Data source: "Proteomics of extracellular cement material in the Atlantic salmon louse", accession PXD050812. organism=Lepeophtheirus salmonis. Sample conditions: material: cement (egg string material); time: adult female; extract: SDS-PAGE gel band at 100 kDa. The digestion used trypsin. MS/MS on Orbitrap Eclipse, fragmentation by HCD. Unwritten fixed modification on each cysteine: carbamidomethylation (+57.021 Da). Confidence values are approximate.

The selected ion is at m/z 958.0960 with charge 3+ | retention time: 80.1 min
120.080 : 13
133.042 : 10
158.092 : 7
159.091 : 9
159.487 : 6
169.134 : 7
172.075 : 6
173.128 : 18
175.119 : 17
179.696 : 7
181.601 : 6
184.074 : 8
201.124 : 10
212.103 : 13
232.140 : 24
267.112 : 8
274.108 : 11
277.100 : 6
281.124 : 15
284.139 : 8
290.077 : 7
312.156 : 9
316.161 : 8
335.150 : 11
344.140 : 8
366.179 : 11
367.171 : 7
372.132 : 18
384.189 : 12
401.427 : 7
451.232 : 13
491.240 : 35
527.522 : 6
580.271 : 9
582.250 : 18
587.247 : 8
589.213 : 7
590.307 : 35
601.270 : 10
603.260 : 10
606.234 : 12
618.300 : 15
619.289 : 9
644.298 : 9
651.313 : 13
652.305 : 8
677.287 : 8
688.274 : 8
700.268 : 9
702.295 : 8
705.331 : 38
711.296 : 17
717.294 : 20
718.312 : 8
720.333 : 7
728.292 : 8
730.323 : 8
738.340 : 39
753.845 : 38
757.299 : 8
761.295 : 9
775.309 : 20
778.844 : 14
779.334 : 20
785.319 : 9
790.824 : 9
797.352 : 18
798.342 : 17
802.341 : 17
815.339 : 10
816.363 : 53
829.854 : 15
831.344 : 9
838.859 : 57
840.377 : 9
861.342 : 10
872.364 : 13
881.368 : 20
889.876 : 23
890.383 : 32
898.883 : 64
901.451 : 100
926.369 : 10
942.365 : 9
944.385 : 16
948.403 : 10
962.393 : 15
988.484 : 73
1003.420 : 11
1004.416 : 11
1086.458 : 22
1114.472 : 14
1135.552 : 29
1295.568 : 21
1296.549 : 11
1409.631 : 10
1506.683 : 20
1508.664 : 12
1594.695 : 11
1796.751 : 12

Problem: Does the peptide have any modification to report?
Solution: Negative.

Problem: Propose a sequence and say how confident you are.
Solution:
  TVTTEEGDEVAFSPNCFSPVDVGVCR (near certain)

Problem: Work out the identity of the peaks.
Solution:
- 175.12: y1
- 335.15: y2
- 491.24: y4
- 590.31: y5
- 705.33: y6
- 901.45: y8
- 451.23: y8++
- 988.48: y9
- 1135.55: y10
- 1295.57: y11
- 1409.63: y12
- 1506.68: y13
- 753.85: y13++
- 797.35: y14++
- 201.12: b2
- 962.39: b9
- 158.09: y1-NH3
- 815.34: b8-H2O
- 944.39: b9-H2O
- 1114.47: b11-H2O
- 173.13: a2
- 312.16: internal-PVD
- 372.13: internal-PNC
- 606.23: internal-PNCFS
- 120.08: imm F
- 133.04: imm C(cam)

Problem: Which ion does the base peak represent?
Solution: Ion y8 is the peak at m/z 901.451: the last 8 residues (PVDVGVCR), charge 1+.

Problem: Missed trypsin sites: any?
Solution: No, none.